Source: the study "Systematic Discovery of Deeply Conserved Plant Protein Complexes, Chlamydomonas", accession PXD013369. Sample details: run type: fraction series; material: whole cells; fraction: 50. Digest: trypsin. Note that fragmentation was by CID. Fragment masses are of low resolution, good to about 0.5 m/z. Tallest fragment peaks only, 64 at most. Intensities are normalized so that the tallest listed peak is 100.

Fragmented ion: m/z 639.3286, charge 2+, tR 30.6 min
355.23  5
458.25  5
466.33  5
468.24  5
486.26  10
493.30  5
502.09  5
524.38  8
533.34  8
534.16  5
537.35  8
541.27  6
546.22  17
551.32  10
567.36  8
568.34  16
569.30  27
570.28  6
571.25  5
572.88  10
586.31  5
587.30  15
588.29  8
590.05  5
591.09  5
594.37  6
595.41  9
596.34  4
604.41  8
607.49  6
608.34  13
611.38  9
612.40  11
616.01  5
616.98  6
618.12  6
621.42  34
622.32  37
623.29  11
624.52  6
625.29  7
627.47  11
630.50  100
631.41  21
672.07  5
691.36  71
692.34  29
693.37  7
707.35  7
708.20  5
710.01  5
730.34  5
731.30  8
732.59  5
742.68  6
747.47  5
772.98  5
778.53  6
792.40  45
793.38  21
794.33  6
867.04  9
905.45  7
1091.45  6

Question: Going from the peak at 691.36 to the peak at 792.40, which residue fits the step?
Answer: A gap of 101.04 fits threonine (T), residue mass 101.05.

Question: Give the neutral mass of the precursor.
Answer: 1276.643 Da, where the mass equals 2 times (m/z − 1.00728).

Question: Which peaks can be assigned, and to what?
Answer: 466.33 (y3 +QYR); 594.37 (y4 +Q); 691.36 (y5 +P); 792.40 (y6 +T); 905.45 (y7 +L); 486.26 (b5); 587.30 (b6 +T); 355.23 (b4-H2O); 468.24 (b5-H2O); 569.30 (b6-H2O); 630.50 (precursor-H2O++); 570.28 (b6-H2O isotope); 692.34 (y5 isotope); 793.38 (y6 isotope)

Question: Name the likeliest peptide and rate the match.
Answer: IGDSLTPQQYR
Confidence in the match: secure

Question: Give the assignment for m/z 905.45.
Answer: It is y7 at m/z 905.45: the last 7 residues (LTPQQYR), charge 1+.

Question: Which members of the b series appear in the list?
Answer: b5 and b6.